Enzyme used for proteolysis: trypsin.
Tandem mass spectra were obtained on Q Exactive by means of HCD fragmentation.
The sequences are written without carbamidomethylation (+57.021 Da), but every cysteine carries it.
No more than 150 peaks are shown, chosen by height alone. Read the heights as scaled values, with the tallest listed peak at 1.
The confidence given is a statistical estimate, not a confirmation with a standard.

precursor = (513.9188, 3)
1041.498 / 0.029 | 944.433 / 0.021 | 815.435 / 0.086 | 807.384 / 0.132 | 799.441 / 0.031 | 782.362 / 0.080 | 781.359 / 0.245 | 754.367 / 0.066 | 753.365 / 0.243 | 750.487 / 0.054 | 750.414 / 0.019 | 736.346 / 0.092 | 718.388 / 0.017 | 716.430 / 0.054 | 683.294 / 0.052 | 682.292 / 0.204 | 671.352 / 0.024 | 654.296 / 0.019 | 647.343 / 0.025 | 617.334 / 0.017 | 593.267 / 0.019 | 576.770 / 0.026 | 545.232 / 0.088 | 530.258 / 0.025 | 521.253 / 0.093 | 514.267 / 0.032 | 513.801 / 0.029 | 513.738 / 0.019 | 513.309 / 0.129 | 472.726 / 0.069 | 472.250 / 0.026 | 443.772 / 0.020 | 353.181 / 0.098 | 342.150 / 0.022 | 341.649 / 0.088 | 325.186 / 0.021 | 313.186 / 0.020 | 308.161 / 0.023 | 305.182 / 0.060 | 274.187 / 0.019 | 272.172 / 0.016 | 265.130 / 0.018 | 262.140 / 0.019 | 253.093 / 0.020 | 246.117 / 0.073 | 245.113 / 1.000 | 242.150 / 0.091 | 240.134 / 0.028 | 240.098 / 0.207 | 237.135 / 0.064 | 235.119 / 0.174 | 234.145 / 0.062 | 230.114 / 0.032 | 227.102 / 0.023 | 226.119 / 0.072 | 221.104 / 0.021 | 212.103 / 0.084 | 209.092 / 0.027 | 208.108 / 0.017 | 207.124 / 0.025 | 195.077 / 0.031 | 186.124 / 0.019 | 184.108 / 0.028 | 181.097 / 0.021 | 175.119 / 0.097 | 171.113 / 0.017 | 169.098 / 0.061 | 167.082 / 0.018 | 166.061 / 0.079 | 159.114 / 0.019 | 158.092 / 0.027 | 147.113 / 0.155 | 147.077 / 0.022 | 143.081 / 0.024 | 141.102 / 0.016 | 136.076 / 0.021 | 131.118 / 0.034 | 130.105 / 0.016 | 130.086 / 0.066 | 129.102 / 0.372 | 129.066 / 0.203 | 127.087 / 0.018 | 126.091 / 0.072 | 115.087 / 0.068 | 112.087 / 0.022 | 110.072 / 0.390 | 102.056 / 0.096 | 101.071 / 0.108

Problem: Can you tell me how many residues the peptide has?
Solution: 14 amino acid residues.

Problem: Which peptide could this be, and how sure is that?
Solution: EQLQPHASQTDASK
Confidence: very high

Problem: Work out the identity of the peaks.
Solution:
147.113 → y1
234.145 → y2
305.182 → y3
521.253 → y5
736.346 → y7
807.384 → y8
944.433 → y9
472.726 → y9²⁺
1041.498 → y10
129.102 → y1-H2O
130.086 → y1-NH3
576.770 → y11-NH3²⁺
240.098 → b2-H2O
353.181 → b3-H2O
102.056 → a1
230.114 → a2
101.071 → imm Q
110.072 → imm H
130.105 → y1-H2O+i

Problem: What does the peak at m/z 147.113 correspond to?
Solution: That peak, m/z 147.113, is y1: the last residue (K), charge 1+.